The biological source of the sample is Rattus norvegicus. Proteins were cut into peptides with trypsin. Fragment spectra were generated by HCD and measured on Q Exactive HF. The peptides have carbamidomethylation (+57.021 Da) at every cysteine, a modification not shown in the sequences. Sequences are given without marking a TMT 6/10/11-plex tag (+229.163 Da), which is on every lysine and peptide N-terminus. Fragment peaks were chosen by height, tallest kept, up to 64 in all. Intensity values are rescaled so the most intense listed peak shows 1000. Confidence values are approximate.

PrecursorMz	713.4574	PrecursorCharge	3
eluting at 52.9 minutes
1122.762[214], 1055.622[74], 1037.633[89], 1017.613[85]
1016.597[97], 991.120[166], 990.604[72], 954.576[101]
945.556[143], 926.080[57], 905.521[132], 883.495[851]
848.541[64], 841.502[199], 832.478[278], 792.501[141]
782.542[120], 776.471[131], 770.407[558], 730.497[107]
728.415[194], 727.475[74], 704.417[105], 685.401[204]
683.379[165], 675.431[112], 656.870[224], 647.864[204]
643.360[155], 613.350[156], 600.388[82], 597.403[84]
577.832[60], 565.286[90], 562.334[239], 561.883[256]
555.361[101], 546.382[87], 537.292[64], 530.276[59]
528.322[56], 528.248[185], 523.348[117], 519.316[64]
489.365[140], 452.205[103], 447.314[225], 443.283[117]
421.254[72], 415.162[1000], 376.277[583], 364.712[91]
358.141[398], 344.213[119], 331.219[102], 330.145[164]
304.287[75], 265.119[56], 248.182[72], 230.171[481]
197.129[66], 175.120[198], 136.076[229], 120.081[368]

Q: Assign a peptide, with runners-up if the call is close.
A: NVLEFLAPLKPVAIR (99%)

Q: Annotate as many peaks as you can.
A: [(230.171, "cleaved tag"), (120.081, "imm F"), (832.478, "b5"), (561.883, "y8++"), (1122.762, "y8"), (685.401, "b4"), (175.120, "y1"), (945.556, "b6"), (792.501, "b10++"), (344.213, "b1"), (443.283, "b2"), (555.361, "y5"), (1016.597, "b7"), (597.403, "y9++"), (727.475, "y11++"), (848.541, "y13++"), (926.080, "b13++")]

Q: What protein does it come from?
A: RNA binding motif protein 19 (Rbm19, A0ABK0LLW4), residues 363 to 377; the same sequence is also encoded elsewhere (other genes: 1).

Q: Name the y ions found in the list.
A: y1, y5, y8, y9, y11 and y13.